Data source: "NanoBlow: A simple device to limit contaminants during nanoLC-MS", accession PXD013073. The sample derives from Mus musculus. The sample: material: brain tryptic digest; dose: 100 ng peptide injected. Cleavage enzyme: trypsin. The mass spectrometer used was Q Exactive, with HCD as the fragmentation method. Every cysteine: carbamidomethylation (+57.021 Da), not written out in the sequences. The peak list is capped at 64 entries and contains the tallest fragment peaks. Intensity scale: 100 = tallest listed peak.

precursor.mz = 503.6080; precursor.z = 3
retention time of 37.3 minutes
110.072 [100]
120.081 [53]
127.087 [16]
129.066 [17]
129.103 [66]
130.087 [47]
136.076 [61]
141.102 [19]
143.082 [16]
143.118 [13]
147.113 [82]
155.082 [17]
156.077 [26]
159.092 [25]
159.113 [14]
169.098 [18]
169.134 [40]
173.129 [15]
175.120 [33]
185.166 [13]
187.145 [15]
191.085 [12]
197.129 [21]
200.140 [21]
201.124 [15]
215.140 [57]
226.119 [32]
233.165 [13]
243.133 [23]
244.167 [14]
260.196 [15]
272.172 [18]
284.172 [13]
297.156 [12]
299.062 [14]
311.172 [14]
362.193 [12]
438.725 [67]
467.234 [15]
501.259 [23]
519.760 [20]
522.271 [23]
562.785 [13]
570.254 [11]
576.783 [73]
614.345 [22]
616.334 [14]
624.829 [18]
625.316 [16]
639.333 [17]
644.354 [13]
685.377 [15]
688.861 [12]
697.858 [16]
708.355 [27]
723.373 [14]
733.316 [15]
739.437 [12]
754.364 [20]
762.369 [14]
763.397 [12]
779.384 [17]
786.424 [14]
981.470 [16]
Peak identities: 110.07 [imm H], 129.10 [y1-H2O], 130.09 [y1-NH3], 147.11 [y1], 260.20 [y2], 362.19 [y6^2+], 501.26 [b4], 519.76 [b9^2+], 576.78 [b10^2+], 614.35 [b5], 625.32 [b11^2+], 685.38 [b6], 723.37 [y6], 786.42 [b7]
What it could be:
- RCLALATHDNPLK: secure
Mods: only the fixed ones | Formula: C64H109N21O19S | Mass error: +6.1 ppm | Bonds covered: 8 of 12 | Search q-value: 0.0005 | Protein: Sarcoplasmic/endoplasmic reticulum calcium ATPase 2 (Atp2a2, O55143) | Position in protein: 559-571 | Measured neutral mass: 1507.802 Da | Specificity: one end was not made by the enzyme | Stretches of unproven order: R1-A4, H8-D9